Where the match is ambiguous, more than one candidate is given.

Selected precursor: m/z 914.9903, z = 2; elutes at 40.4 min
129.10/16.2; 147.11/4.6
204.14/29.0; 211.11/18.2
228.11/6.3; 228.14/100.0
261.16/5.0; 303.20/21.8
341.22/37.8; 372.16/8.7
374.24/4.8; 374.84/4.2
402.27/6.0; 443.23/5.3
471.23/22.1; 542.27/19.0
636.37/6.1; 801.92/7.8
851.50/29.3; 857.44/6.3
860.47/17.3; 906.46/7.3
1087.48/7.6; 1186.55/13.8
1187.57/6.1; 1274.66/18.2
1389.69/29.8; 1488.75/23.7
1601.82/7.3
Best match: VQIVDSNNVSHSFVVGK - 0.99
Error: +9.9 ppm
Share of listed intensity explained: 70%
Bond coverage: 10 of 16
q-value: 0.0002
Organism: Dictyostelium discoideum
Precursor neutral mass: 1827.966 Da
Stretches of unproven order: V1-Q2, S6-V9, S10-H11, S12-F13
Peaks accounted for:
129.10/16.2 (y(1)-H2O); 147.11/4.6 (y(1))
204.14/29.0 (y(2)); 211.11/18.2 (b(2)-NH3)
228.11/6.3 (none); 228.14/100.0 (b(2))
261.16/5.0 (none); 303.20/21.8 (y(3))
341.22/37.8 (b(3)); 372.16/8.7 (none)
374.24/4.8 (none); 374.84/4.2 (none)
402.27/6.0 (y(4)); 443.23/5.3 (none)
471.23/22.1 (none); 542.27/19.0 (none)
636.37/6.1 (y(6)); 801.92/7.8 (none)
851.50/29.3 (none); 857.44/6.3 (none)
860.47/17.3 (y(8)); 906.46/7.3 (precursor-NH3(2+))
1087.48/7.6 (none); 1186.55/13.8 (none)
1187.57/6.1 (none); 1274.66/18.2 (y(12))
1389.69/29.8 (y(13)); 1488.75/23.7 (y(14))
1601.82/7.3 (y(15))

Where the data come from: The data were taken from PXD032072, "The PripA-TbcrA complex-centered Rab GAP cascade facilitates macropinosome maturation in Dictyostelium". Sample: Dictyostelium discoideum. The study identifies the PripA-TbcrA complex acting as a Rab GAP cascade during macropinosome maturation in Dictyostelium. Proteins bound to PripA-GFP were pulled down with anti-GFP beads, separated by SDS-PAGE, and each lane was cut into three slices for LC-MS/MS. Anti-GFP immunoprecipitation from cell lysates, SDS-PAGE, lane cut into three slices, in-gel trypsin digestion; Easy-nLC1000 C18 120 min gradient, Q Exactive top-15 DDA HCD. The protein sample was treated with trypsin for digestion. The peptide ions were fragmented by HCD; the mass spectrometer was Q Exactive.